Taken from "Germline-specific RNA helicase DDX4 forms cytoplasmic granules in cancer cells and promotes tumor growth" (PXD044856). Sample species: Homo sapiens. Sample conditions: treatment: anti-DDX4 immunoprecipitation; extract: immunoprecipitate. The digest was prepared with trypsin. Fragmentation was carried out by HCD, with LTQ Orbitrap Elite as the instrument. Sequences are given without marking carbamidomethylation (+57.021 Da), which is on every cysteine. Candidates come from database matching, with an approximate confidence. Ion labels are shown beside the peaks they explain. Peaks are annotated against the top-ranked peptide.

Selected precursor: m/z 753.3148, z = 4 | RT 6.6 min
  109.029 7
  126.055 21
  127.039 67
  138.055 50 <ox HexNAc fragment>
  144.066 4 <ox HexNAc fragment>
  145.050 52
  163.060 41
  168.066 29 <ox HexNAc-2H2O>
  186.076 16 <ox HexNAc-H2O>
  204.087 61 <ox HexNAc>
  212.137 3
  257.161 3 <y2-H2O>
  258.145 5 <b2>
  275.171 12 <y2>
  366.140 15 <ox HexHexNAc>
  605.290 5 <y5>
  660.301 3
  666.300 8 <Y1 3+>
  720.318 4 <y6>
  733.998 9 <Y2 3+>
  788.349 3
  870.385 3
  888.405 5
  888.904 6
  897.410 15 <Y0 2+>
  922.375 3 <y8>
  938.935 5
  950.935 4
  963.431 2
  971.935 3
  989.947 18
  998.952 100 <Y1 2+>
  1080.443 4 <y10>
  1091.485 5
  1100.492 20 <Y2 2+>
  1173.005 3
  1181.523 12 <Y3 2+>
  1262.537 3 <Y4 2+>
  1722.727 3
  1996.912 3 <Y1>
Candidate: EKDVN(HexNAc2Hex5)KSASDDQSDQK
Posterior probability: 90%
Chemical formula: C116H192N24O68; Monoisotopic mass: 3009.2304 Da; Share of listed intensity explained: 60%; Backbone bonds with an ion: 6 of 15; Source protein: Prolyl 4-hydroxylase subunit alpha-1 (P4HA1, P13674); Residues: 255-270